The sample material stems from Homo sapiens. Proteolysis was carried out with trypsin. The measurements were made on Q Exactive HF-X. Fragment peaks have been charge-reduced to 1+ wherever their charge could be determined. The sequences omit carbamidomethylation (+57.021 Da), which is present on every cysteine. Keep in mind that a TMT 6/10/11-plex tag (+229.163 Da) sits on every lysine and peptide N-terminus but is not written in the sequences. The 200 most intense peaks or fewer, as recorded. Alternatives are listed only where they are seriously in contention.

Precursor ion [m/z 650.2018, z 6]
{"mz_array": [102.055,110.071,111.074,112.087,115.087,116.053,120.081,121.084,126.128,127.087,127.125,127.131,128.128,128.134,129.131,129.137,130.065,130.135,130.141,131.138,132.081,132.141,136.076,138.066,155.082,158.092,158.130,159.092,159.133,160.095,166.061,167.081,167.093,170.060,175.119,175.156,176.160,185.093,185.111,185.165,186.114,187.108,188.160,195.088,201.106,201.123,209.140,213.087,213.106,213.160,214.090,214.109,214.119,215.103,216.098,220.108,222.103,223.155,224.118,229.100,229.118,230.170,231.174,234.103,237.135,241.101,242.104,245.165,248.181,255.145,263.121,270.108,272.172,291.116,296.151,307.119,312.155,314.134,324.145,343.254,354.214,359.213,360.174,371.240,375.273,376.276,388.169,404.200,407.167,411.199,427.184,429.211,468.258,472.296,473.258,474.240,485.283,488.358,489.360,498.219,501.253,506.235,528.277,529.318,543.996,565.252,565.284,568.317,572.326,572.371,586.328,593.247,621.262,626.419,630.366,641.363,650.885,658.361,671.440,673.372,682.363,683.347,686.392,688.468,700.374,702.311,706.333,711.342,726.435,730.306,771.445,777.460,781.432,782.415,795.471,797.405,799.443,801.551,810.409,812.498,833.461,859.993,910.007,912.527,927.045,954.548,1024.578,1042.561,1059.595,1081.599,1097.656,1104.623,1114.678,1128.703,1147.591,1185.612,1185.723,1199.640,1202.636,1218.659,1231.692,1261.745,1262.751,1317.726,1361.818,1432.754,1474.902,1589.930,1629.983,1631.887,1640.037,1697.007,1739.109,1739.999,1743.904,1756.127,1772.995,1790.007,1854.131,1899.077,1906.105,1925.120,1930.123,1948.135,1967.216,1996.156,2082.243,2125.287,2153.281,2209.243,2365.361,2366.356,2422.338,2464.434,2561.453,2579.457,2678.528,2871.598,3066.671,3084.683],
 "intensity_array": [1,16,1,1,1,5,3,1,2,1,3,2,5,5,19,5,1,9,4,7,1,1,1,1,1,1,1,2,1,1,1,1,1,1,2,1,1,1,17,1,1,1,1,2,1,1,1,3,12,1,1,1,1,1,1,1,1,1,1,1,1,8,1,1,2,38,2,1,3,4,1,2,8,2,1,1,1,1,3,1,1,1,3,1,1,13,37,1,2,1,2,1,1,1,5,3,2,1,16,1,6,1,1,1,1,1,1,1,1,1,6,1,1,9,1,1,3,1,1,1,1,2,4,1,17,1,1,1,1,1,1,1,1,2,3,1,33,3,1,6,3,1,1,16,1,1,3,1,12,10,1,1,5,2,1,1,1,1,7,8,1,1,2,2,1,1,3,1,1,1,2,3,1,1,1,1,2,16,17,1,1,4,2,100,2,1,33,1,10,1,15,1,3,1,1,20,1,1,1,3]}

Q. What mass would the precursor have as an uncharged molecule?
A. Neutral mass: 3895.167 Da; formula: (m/z − 1.00728) × 6.

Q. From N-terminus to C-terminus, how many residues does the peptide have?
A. A total of 27 residues.

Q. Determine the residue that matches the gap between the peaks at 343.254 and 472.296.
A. With a residue mass of 129.043, glutamate (E) matches the gap of 129.042.

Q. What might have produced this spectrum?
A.
1. LEGELKGPKVDIDAPDVDVHGPDWHLK, probability 0.99

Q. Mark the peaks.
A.
- 102.06: immonium E
- 110.07: immonium H
- 111.07: immonium H isotope
- 126.13: reporter ion
- 127.13: reporter ion
- 127.13: reporter ion
- 128.13: reporter ion
- 128.13: reporter ion
- 129.13: reporter ion
- 129.14: reporter ion
- 130.14: reporter ion
- 130.14: reporter ion
- 131.14: reporter ion
- 132.14: reporter ion isotope
- 159.09: immonium W
- 160.10: immonium W isotope
- 230.17: whole tag
- 231.17: whole tag isotope
- 270.11: internal GPD
- 312.16: internal PDV
- 343.25: b1
- 376.28: y1
- 407.17: internal HGPD
- 427.18: internal PDVD
- 472.30: b2
- 489.36: y2
- 529.32: b3
- 626.42: y3
- 630.37: a4
- 658.36: b4
- 771.45: b5
- 795.47: y4-NH3
- 812.50: y4
- 1024.58: y6
- 1081.60: y7
- 1128.70: b6
- 1185.72: b7
- 1218.66: y8
- 1317.73: y9
- 1432.75: y10
- 1640.04: b9
- 1739.11: b10
- 1743.90: y13
- 1854.13: b11
- 1967.22: b12
- 2082.24: b13
- 2125.29: a14
- 2153.28: b14
- 2365.36: b16
- 2366.36: b16 isotope
- 2464.43: b17
- 2561.45: b18-H2O
- 2579.46: b18
- 2678.53: b19
- 3066.67: b23-H2O
- 3084.68: b23

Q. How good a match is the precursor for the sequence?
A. The calculated value is m/z 650.2015, and the resulting error is +0.4 ppm.

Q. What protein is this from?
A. Neuroblast differentiation-associated protein AHNAK (AHNAK, Q09666), residues 722 to 748.

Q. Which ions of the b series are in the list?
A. b1, b2, b3, b4, b5, b6, b7, b9, b10, b11, b12, b13, b14, b16, b17, b18, b19 and b23.

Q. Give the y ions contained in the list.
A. y1, y2, y3, y4, y6, y7, y8, y9, y10 and y13.